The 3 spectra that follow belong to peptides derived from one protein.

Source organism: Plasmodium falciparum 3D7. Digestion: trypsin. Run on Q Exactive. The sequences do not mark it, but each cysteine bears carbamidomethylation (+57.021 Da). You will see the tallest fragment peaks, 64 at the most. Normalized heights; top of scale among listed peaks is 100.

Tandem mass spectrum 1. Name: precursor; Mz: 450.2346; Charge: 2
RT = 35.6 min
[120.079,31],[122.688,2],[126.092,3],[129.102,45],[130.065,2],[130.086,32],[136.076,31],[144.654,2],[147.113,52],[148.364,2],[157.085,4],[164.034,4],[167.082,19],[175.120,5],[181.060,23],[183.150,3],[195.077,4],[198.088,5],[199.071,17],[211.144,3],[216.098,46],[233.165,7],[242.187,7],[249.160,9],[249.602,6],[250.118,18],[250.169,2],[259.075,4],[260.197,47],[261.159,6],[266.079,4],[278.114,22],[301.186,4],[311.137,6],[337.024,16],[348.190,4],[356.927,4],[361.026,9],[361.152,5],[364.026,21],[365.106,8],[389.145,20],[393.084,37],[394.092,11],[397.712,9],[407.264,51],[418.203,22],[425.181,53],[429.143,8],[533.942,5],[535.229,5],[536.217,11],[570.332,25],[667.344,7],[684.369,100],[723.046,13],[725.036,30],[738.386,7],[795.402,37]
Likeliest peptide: SQNYFLK (secure, 99%)
What each peak is: imm(F) at 120.079, y1-H2O+ at 129.102, y1-NH3+ at 130.086, imm(Y) at 136.076, y1+ at 147.113, b2-H2O+ at 198.088, b2-NH3+ at 199.071, b2+ at 216.098, int(FL-CO) at 233.165, y2-H2O+ at 242.187, int(NY-CO) at 250.118, y2+ at 260.197, int(FL) at 261.159, int(NY) at 278.114, int(YF) at 311.137, y3+ at 407.264, int(NYF) at 425.181, y4+ at 570.332, y5-NH3+ at 667.344, y5+ at 684.369, y6-NH3+ at 795.402

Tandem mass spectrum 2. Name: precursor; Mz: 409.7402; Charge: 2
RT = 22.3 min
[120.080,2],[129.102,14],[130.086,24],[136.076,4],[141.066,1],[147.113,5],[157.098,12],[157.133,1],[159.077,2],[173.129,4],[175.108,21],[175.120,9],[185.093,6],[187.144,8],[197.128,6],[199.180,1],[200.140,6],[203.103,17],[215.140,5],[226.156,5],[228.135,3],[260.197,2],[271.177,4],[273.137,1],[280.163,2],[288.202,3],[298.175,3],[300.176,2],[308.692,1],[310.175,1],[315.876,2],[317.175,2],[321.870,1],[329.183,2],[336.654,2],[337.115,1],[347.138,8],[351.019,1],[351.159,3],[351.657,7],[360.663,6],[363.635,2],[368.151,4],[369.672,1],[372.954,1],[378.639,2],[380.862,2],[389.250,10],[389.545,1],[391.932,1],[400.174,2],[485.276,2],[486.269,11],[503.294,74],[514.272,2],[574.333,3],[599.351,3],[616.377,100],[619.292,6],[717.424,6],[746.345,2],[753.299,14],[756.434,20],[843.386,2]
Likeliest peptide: TTINTIR (secure, 99%)
What each peak is: a2+ at 175.108, y1+ at 175.120, b2-H2O+ at 185.093, int(TI-CO) at 187.144, int(TI-H2O) at 197.128, int(IN-CO) at 200.140, b2+ at 203.103, int(TI) at 215.140, int(IN) at 228.135, y2-NH3+ at 271.177, y2+ at 288.202, b3-H2O+ at 298.175, y5-NH3++ at 300.176, y5++ at 308.692, int(TIN) at 329.183, y3+ at 389.250, y4-NH3+ at 486.269, y4+ at 503.294, y5-NH3+ at 599.351, y5+ at 616.377, y6+ at 717.424

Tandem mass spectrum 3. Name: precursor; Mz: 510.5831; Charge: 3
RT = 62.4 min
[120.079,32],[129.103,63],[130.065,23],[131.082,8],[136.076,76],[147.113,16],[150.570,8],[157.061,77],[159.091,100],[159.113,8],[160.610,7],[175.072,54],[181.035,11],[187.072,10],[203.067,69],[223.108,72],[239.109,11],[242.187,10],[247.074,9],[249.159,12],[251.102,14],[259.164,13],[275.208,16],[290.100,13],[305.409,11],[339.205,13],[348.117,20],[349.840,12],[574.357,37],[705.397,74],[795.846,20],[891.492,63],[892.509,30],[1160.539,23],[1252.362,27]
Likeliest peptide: SDSYWSVMDALKK (secure, 99%)
What each peak is: y1-H2O+ at 129.103, imm(Y) at 136.076, y1+ at 147.113, imm(W) at 159.091, a2+ at 175.072, int(DA) at 187.072, b2+ at 203.067, int(SY-CO) at 223.108, int(LK) at 242.187, int(MD) at 247.074, int(SY) at 251.102, y2+ at 275.208, b3+ at 290.100, y5+ at 574.357, y6+ at 705.397, y8+ at 891.492

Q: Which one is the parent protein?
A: Rhoptry neck protein 3 (PF3D7_1252100, Q8I4R5).